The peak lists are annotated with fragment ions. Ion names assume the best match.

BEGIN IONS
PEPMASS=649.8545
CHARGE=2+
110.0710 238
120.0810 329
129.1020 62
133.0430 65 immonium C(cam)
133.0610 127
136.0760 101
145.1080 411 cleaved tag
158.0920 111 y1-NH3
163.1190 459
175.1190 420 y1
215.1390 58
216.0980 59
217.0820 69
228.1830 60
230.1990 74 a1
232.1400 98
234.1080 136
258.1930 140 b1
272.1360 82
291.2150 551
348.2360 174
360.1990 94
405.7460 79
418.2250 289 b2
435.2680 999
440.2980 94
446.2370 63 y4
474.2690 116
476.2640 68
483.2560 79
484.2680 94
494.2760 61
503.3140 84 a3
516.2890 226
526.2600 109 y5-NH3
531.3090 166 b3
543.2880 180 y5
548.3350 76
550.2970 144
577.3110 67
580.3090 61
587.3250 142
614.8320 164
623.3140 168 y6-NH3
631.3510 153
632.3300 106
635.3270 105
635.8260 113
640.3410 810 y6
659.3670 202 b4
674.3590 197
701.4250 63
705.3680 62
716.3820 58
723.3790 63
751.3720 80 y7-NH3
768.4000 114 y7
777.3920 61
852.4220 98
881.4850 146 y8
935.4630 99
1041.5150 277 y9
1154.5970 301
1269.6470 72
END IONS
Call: (itraq4)-IC(cam)LQPPPSSR - near certain, 99%
Modified residues: an iTRAQ 4-plex tag on the N-terminus and carbamidomethylation on C2
Theoretical neutral mass: 1297.6934 Da
Error: +0.8 ppm
Taxon: Mus musculus
Residues whose order the peaks leave open: P7-S9

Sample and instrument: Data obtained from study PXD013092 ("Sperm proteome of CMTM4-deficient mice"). This sample is of Mus musculus origin. Recorded for this sample: material: sperm; itraq mix: Cmtm4 knockout and wild type. Digest: trypsin. MS/MS acquired on Q Exactive.